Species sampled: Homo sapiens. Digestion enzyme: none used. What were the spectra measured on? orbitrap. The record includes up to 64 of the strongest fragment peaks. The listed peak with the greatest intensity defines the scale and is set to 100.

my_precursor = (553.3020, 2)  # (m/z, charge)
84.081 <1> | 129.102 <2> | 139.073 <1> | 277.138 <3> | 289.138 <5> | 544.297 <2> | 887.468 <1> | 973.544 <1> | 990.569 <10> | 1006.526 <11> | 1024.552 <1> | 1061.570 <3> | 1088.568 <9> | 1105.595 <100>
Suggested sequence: DTKRRTETV
Estimated confidence: fairly high, 90%
Formula: C44H80N16O17
Theoretical neutral mass: 1104.5887 Da
Precursor error: +0.6 ppm
Backbone bonds with an ion: 2 of 8
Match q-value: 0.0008
Species: Homo sapiens
Observed mass: 1104.589 Da
Residues whose order the peaks leave open: T2-E7, T8-V9
Explained peaks:
precursor 1105.60
y8 990.57
precursor-18^2 544.30
b7 887.47
y8-17 973.54
imm K-17 84.08